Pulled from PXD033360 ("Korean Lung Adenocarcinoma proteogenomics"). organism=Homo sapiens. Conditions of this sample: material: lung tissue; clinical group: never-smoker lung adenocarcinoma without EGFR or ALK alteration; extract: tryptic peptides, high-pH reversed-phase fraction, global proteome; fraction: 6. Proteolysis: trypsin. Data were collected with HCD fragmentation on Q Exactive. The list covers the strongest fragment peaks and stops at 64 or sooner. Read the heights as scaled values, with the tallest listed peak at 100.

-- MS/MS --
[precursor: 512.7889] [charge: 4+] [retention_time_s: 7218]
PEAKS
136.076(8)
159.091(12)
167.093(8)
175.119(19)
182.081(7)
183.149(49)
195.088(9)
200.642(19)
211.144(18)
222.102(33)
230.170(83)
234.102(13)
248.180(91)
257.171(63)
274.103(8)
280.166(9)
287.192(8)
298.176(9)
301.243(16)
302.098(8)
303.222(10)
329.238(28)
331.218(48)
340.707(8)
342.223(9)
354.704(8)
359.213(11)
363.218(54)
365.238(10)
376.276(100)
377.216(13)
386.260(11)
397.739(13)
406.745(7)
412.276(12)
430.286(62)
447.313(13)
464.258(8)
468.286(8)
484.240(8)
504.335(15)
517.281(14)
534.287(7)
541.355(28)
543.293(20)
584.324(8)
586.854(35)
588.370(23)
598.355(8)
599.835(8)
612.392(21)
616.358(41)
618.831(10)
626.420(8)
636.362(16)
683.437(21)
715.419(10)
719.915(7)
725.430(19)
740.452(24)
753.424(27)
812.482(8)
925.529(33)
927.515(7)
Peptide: [+229.1629]-VTWHPLSADEGLHK[+229.1629] - 99%
Molecular formula: C88[13C]8H148N22[15N]2O25
Calculated mass: 2047.1257 Da
Mass error: +0.4 ppm
Intensity explained: 47%
Bond coverage: 11 of 13
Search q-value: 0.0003
From protein: Collagen alpha-1(XIV) chain (COL14A1, Q05707)
Location: 642-655
Taxon: Homo sapiens
Neutral mass: 2047.126 Da
Order not shown by the fragments: W3-H4, S7-A8
Identified fragments:
* 159.09 = W immonium
* 230.17 = intact tag
* 257.17 = y2++
* 274.10 = SAD internal
* 280.17 = PLS-H2O internal
* 298.18 = PLS internal
* 301.24 = a1+
* 302.10 = DEG internal
* 329.24 = b1+
* 342.22 = y4++
* 376.28 = y1+
* 377.22 = b4++
* 397.74 = y5-H2O++
* 406.75 = y5++
* 412.28 = b2-H2O+
* 430.29 = b2+
* 464.26 = y6++
* 484.24 = PLSAD internal
* 534.29 = y8-H2O++
* 543.29 = y8++
* 588.37 = a3+
* 598.36 = b3-H2O+
* 599.84 = y9++
* 618.83 = b9++
* 626.42 = y3+
* 683.44 = y4+
* 725.43 = a4+
* 753.42 = b4+
* 812.48 = y5+
* 927.52 = y6+